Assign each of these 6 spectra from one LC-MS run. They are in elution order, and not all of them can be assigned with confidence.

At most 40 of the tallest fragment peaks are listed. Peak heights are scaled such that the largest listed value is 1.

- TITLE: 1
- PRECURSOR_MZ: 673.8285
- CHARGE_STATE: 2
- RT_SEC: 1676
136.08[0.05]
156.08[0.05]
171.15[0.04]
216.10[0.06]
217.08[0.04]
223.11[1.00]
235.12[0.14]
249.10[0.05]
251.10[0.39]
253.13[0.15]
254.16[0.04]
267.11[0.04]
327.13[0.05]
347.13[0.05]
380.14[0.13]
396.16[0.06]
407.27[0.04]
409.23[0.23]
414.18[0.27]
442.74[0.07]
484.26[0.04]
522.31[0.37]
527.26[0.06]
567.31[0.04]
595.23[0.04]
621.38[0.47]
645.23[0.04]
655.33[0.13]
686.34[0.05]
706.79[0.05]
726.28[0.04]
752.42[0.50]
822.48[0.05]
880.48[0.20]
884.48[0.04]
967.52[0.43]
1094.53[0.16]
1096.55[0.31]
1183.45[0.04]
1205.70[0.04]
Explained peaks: immonium Y (136.08) | y1 (156.08) | int. SQ (216.10) | int. ES (217.08) | a2 (223.11) | y2-H2O (235.12) | b2 (251.10) | y2 (253.13) | int. RP (254.16) | b3 (380.14) | y3 (409.23) | y8 2+ (484.26) | y4 (522.31) | b5 (595.23) | y5 (621.38) | b6 (726.28) | y6 (752.42) | y7 (880.48) | y8 (967.52) | b9 (1094.53) | y9 (1096.55)
Candidate sequences:
1. SYESQMVIRPH (99%)
Calculated monoisotopic mass: 1345.6449 Da | Share of listed intensity explained: 80% | Source protein: StAR-related lipid transfer protein 7, mitochondrial (STARD7, Q9NQZ5) | Organism: Homo sapiens

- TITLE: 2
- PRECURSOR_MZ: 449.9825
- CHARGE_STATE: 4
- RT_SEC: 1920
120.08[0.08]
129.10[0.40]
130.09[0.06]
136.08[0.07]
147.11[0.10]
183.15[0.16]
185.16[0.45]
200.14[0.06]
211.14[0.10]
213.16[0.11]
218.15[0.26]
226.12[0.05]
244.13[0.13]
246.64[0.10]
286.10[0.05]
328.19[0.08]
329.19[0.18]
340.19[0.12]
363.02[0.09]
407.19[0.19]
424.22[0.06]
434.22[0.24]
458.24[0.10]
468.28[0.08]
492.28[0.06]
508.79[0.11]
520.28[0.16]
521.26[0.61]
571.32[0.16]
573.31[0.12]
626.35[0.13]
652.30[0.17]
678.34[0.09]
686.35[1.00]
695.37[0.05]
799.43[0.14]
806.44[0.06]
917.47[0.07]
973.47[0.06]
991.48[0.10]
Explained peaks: y1-H2O (129.10) | y1-NH3 (130.09) | immonium Y (136.08) | y1 (147.11) | int. PL-CO (183.15) | y2-H2O (200.14) | int. PL (211.14) | y2 (218.15) | b2-H2O (226.12) | b2 (244.13) | int. PLE (340.19) | b3 (407.19) | y4 (434.22) | int. KPLE (468.28) | a4 (492.28) | b9 2+ (508.79) | b4 (520.28) | y5 (521.26) | b10 2+ (573.31) | y6 (652.30) | b6 (678.34) | b7 (806.44) | y9-H2O (973.47) | y9 (991.48)
Candidate sequences:
1. KDYISAKPLEMSSEAK (99%)
Calculated monoisotopic mass: 1795.9026 Da | Share of listed intensity explained: 55% | Source protein: StAR-related lipid transfer protein 7, mitochondrial (STARD7, Q9NQZ5) | Organism: Homo sapiens

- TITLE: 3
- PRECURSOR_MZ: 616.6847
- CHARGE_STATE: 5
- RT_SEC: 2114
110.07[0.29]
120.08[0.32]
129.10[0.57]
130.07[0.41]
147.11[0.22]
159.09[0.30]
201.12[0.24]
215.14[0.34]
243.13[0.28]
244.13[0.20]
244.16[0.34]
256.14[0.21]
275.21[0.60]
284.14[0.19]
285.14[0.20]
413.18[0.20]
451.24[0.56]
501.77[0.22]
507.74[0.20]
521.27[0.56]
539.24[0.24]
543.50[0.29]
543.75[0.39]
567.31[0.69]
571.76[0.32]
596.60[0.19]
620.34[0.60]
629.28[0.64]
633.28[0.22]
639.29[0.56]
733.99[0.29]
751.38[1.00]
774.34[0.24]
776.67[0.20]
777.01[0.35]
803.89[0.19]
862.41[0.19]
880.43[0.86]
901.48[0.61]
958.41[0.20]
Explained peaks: y1-H2O (129.10) | y1 (147.11) | immonium W (159.09) | y2 (275.21) | y4 (521.27) | y5 (620.34) | y6 (751.38) | b20 3+ (777.01) | y7-H2O (862.41) | y7 (880.43)
Candidate sequences:
1. EPKAQTEGNEDSEGKEQRWEMVMDKK (60%)
2. something else (40%)

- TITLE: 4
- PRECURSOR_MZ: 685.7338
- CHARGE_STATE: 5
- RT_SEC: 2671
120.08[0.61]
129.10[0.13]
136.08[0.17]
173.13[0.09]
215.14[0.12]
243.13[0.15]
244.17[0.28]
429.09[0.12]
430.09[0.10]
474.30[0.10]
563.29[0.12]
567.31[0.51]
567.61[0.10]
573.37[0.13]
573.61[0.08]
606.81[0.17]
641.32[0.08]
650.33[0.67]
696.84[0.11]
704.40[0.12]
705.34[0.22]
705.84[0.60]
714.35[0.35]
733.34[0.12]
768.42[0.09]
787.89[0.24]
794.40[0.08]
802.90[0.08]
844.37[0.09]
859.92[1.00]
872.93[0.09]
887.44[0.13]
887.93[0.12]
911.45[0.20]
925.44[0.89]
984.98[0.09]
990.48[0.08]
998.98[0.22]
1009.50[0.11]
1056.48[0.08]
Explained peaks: immonium F (120.08) | y1-H2O (129.10) | int. LE-CO (215.14) | int. LE (243.13) | y2 (244.17) | y10 2+ (563.29) | y5 (567.31) | b14 3+ (573.61) | y11 2+ (606.81) | y12-H2O 2+ (641.32) | y12 2+ (650.33) | y13-H2O 2+ (705.34) | y13-NH3 2+ (705.84) | y13 2+ (714.35) | y14 2+ (787.89) | b13 2+ (802.90) | b14 2+ (859.92) | b15 2+ (925.44) | b16 2+ (998.98)
Candidate sequences:
1. RSINEMKRLEEMSNMFQSSGVQHHPPEPK isolated at M+1 (90%)
Calculated monoisotopic mass: 3422.6282 Da | Share of listed intensity explained: 74% | Source protein: StAR-related lipid transfer protein 7, mitochondrial (STARD7, Q9NQZ5) | Organism: Homo sapiens

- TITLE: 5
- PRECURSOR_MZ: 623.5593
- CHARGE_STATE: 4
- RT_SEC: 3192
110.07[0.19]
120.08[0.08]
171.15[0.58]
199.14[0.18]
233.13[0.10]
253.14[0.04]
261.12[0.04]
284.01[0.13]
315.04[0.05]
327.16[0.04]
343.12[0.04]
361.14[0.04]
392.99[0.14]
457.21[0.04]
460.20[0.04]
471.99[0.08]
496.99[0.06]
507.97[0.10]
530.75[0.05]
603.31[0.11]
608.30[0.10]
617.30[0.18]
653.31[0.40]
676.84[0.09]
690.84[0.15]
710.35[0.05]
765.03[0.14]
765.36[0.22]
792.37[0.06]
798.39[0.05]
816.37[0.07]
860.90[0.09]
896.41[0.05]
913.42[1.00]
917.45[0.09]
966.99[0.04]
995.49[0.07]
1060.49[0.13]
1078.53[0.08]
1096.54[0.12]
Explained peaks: immonium H (110.07) | immonium F (120.08) | a2 (171.15) | b2 (199.14) | int. PY-CO (233.13) | int. PY (261.12) | y5 2+ (327.16) | int. SGSE (361.14) | y7 2+ (457.21) | y8 2+ (530.75) | y5 (653.31) | y19 3+ (765.03) | y19 3+ M+1 (765.36) | y12 2+ (792.37) | y6 (816.37) | y13 2+ (860.90) | y7 (913.42) | y14 2+ (917.45) | y15 2+ (966.99) | y8 (1060.49)
Candidate sequences:
1. VVSGSEVLHWVTHFPYPMYSR (90%)
Calculated monoisotopic mass: 2490.2154 Da | Share of listed intensity explained: 67% | Source protein: StAR-related lipid transfer protein 7, mitochondrial (STARD7, Q9NQZ5) | Organism: Homo sapiens

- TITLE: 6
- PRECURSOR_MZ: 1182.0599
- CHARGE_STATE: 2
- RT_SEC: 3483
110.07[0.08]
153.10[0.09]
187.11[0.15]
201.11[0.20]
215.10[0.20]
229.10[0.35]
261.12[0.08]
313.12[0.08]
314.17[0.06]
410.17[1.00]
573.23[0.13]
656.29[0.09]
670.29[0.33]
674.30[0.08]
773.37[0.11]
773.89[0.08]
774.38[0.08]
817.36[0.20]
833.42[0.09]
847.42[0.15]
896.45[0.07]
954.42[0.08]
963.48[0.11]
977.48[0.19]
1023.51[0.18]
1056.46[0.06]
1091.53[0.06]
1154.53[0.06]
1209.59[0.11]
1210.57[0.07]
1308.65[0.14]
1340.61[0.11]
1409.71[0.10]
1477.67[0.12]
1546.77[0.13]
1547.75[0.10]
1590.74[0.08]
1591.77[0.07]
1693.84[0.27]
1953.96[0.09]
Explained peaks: immonium H (110.07) | a2 (187.11) | int. PM-CO (201.11) | b2 (215.10) | int. PM (229.10) | int. PY (261.12) | y2 (313.12) | b3 (314.17) | y3 (410.17) | y4 (573.23) | b7-H2O (656.29) | y5 (670.29) | b7 (674.30) | b8 (773.37) | b14 2+ (773.89) | b14 2+ M+1 (774.38) | y6 (817.36) | b15 2+ (847.42) | y7 (954.42) | b17 2+ (977.48) | b10 (1023.51) | b19 2+ (1091.53) | y9 (1154.53) | b11 (1209.59) | b12 (1308.65) | y10 (1340.61) | b13 (1409.71) | y11 (1477.67) | b14 (1546.77) | y12 (1590.74) | b15 (1693.84) | b17 (1953.96)
Candidate sequences:
1. DVVSGSEVLHWVTHFPYPMY (99%)
Calculated monoisotopic mass: 2362.1092 Da | Share of listed intensity explained: 89% | Source protein: StAR-related lipid transfer protein 7, mitochondrial (STARD7, Q9NQZ5) | Organism: Homo sapiens

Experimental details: The sample was taken from Homo sapiens. Fragmentation used: HCD.